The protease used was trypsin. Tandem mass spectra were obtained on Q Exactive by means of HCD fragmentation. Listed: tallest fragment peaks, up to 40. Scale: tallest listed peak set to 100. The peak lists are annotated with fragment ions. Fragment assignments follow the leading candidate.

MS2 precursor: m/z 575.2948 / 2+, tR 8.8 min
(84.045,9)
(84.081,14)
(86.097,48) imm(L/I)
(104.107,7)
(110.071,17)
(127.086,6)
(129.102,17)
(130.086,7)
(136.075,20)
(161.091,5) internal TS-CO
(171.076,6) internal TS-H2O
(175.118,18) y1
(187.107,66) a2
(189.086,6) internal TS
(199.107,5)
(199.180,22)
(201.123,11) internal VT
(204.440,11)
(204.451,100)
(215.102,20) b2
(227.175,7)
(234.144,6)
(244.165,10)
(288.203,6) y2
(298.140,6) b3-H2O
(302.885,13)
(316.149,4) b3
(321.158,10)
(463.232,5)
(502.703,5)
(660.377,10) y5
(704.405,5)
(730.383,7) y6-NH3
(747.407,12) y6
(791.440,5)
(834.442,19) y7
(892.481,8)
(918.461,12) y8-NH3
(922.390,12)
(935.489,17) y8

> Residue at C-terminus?
R (arginine).

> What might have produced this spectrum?
DVTSSSRQ[+0.9840]IR
Confidence in the match: strong, 85%
Other contenders: DVTSSSR[+0.9840]QIR, very weak, 10%
The fragments leave the site open.

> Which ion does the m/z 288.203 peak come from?
m/z 288.203 corresponds to y2, i.e. the last 2 residues (IR), charge 1+.